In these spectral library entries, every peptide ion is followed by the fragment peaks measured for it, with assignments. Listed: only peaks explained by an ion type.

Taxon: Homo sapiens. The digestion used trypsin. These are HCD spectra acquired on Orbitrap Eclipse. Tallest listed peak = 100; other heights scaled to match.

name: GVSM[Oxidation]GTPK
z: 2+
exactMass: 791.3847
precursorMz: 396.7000
peak_list:
  129.103: 100  # a2
  636.305: 33  # y6
  244.166: 30  # y2
  72.082: 22  # imm V
  157.098: 19  # b2
  572.305: 14  # y6-CH4SO
  70.066: 14  # imm P
  384.226: 7  # y4-H2O
  402.233: 6  # y4
  318.656: 5  # y6 2+
  226.156: 5  # y2-H2O
  147.114: 5  # y1
  549.268: 5  # y5
  235.076: 4  # internal SM[Oxidation]
Estimated confidence: 0.99

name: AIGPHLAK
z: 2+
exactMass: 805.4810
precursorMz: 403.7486
peak_list:
  157.134: 100  # a2
  86.097: 90  # imm L/I
  622.368: 50  # y6
  185.129: 18  # b2
  311.688: 17  # y6 2+
  292.141: 15  # internal GPH
  70.066: 14  # imm P
  84.082: 14  # imm K-NH3
  129.103: 14  # y1-H2O
  476.263: 13  # b5
  147.113: 11  # y1
  110.072: 8  # imm H
  468.294: 7  # y4
  368.230: 7  # y7 2+
  251.151: 7  # internal HL
  565.347: 7  # y5
  130.087: 7  # y1-NH3
  331.235: 5  # y3
  283.177: 5  # y5 2+
  448.267: 4  # a5
  218.150: 4  # y2
  235.119: 4  # internal PH
  127.087: 4  # internal GP-CO
  143.118: 3  # internal IG-CO
  242.150: 3  # b3
  234.651: 3  # y4 2+
  223.156: 3  # internal HL-CO
  155.082: 2  # internal GP
  735.454: 2  # y7
  171.113: 2  # internal IG
  201.124: 2  # y2-NH3
Estimated confidence: 0.99

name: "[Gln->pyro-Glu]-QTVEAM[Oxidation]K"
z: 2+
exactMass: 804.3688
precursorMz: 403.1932
peak_list:
  72.082: 100  # imm V
  365.186: 24  # y3
  494.230: 22  # y4
  294.148: 19  # y2
  476.219: 14  # y4-H2O
  430.231: 13  # y4-CH4SO
  102.056: 10  # imm E
  129.103: 10  # y1-H2O
  147.113: 10  # y1
  185.093: 9  # a2
  301.188: 8  # y3-CH4SO
  229.119: 7  # internal VE
  130.087: 6  # y1-NH3
  297.153: 5  # y5 2+
  213.088: 5  # b2
  593.301: 5  # y5
  230.151: 5  # y2-CH4SO
  312.156: 4  # b3
  173.129: 4  # internal TV-CO
  219.080: 3  # internal AM[Oxidation]
  529.300: 3  # y5-CH4SO
  74.061: 3  # imm T
  84.045: 3  # a1
  201.124: 3  # internal TV
  284.161: 3  # a3
  84.082: 3  # imm K-NH3
  195.077: 2  # b2-H2O
  330.112: 2  # internal EAM[Oxidation]-H2O
  348.124: 2  # internal EAM[Oxidation]
  441.199: 2  # b4
  371.193: 1  # precursor-CH4SO 2+
  276.139: 1  # y2-H2O
  101.108: 1  # imm K
Estimated confidence: 0.99

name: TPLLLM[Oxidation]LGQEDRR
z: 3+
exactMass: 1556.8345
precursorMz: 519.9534
peak_list:
  591.835: 100  # y10-CH4SO 2+
  648.377: 88  # y11-CH4SO 2+
  623.833: 84  # y10 2+
  175.119: 69  # y1
  680.376: 68  # y11 2+
  171.113: 63  # a2
  535.293: 61  # y9-CH4SO 2+
  486.271: 57  # y12 3+
  567.292: 53  # y9 2+
  199.108: 44  # b2
  331.221: 40  # y2
  166.114: 33  # y2 2+
  312.192: 28  # b3
  478.751: 25  # y8-CH4SO 2+
  696.902: 20  # y12-CH4SO 2+
  510.750: 17  # y8 2+
  728.902: 17  # y12 2+
  158.093: 16  # y1-NH3
  294.182: 16  # b3-H2O
  112.088: 12  # imm R-NH3
Estimated confidence: 0.99

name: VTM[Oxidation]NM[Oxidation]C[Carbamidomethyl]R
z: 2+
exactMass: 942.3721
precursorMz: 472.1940
peak_list:
  72.082: 100  # imm V
  173.129: 41  # a2
  679.266: 32  # y5-CH4SO
  596.230: 31  # y4
  422.659: 29  # y6 2+
  743.265: 25  # y5
  201.124: 23  # b2
  532.230: 20  # y4-CH4SO
  390.660: 18  # y6-CH4SO 2+
  372.136: 13  # y5 2+
  780.314: 11  # y6-CH4SO
  74.061: 11  # imm T
  844.312: 11  # y6
  335.150: 10  # y2
  340.137: 9  # y5-CH4SO 2+
  482.187: 7  # y3
  175.119: 5  # y1
  249.091: 5  # internal TM[Oxidation]
  463.188: 4  # precursor-H2O 2+
  579.202: 4  # y4-NH3
  418.187: 4  # y3-CH4SO
  318.125: 3  # y2-NH3
  440.194: 3  # precursor-CH4SO 2+
  826.303: 3  # y6-H2O
  183.113: 3  # b2-H2O
  414.146: 3  # y6-NH3 2+
  231.080: 2  # internal TM[Oxidation]-H2O
  413.656: 2  # y6-H2O 2+
  262.087: 2  # internal M[Oxidation]N
  330.149: 2  # b3-H2O
Estimated confidence: 0.99